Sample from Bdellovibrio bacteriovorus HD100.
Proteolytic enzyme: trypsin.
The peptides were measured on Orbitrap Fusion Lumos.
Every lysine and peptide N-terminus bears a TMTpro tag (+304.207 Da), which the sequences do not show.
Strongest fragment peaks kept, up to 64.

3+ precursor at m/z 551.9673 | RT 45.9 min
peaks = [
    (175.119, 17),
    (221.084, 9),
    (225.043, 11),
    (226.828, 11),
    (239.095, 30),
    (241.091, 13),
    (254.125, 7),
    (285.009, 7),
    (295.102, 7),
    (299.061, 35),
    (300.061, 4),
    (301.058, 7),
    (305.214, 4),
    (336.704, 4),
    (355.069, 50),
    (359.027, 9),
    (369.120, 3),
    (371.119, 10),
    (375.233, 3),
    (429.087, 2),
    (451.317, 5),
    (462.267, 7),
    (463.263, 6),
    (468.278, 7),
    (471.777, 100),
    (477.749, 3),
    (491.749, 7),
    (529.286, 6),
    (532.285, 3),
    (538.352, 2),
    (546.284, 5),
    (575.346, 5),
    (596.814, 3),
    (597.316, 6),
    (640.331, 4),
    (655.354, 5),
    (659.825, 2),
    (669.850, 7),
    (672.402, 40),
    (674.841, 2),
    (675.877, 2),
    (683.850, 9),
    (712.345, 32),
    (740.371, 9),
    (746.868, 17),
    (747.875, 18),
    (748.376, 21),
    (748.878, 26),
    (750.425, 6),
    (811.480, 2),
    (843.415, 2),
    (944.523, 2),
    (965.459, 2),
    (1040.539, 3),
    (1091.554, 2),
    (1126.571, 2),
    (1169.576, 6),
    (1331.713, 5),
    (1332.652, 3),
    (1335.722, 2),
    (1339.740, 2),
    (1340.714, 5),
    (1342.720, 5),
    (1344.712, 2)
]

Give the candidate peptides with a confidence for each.
1) YEDNRPLSSIR (confidence 99%)

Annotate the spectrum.
471.777 y8++ | 672.402 y6+ | 712.345 b3+ | 175.119 y1+ | 683.850 b9++ | 462.267 y4+ | 491.749 b5++ | 468.278 b1+ | 529.286 y9++ | 463.263 y8-NH3++ | 1169.576 y10-NH3+ | 597.316 b2+ | 575.346 y5+ | 546.284 parent-NH3+++ | 640.331 b8++ | 336.704 y6++ | 305.214 whole tag | 596.814 b7++ | 375.233 y3+ | 1040.539 y9-NH3+ | 965.459 b5-NH3+ | 674.841 b9-H2O++ | 811.480 y7-NH3+

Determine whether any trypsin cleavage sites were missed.
Missed sites: 0.

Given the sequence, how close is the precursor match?
By calculation the m/z is 551.9675, which means an error of -0.4 ppm.

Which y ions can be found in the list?
y1, y3, y4, y5, y6, y8 and y9.